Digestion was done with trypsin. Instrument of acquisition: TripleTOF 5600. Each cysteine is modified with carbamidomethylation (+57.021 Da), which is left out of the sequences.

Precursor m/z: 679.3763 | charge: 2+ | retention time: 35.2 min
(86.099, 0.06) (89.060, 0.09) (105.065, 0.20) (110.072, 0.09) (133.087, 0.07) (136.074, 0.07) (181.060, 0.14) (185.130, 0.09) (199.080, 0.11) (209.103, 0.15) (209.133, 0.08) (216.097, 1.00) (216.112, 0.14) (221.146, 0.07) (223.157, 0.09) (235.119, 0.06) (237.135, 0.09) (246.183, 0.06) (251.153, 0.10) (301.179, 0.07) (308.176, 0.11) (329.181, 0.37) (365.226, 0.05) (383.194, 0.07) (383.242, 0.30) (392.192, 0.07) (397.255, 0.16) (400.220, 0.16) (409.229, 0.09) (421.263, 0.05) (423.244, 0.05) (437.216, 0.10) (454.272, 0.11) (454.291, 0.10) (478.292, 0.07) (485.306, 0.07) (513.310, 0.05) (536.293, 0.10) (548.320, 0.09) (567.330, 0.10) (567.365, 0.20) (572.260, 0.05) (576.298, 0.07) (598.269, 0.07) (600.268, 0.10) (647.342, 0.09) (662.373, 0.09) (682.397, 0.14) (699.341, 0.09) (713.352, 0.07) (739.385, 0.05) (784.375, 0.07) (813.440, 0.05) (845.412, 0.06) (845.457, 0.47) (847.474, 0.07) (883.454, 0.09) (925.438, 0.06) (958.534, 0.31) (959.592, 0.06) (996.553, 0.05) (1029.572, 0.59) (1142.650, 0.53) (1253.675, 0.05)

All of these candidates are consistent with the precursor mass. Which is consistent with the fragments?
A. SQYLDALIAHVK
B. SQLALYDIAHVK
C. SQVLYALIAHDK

Answer B: SQLALYDIAHVK. Matched b and y fragment ions: 6 for A, 13 for B and 2 for C.

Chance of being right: 99%
Labelled peaks: 216.097 b2; 1029.572 y9; 1142.650 y10; 845.457 y7; 329.181 b3; 958.534 y8; 383.242 y3; 567.365 y5; 400.220 b4; 209.103 internal AH; 682.397 y6; 454.272 y4; 437.216 internal DIAH; 237.135 internal HV; 110.072 imm(H); 185.130 internal LA; 136.074 imm(Y); 383.194 b4-NH3; 485.306 a5; 246.183 y2; 86.099 imm(L/I); 1253.675 y11-NH3; 513.310 b5